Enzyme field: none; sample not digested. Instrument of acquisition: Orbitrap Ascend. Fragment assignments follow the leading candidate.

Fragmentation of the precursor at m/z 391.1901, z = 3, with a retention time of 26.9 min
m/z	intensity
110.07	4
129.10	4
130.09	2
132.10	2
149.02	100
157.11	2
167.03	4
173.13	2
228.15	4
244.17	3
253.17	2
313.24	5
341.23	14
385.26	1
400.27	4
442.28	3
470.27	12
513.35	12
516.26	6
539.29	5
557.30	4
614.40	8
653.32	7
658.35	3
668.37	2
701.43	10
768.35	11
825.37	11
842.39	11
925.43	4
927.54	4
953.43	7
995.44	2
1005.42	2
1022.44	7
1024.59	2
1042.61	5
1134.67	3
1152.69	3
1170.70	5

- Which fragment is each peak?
  132.10 y1 +L, 516.26 b4, 653.32 b5 +H, 768.35 b6 +D, 825.37 b7 +G, 953.43 b8 +Q, 925.43 a8, 110.07 immonium H

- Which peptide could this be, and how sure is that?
  RVMEHDGQSL
Estimated confidence: firm

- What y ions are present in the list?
  y1.

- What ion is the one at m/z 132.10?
  At m/z 132.10 the ion is y1, which denotes the last residue (L), charge 1+.

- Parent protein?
  Protein ITPRID2 (ITPRID2, P28290), residues 786 to 795.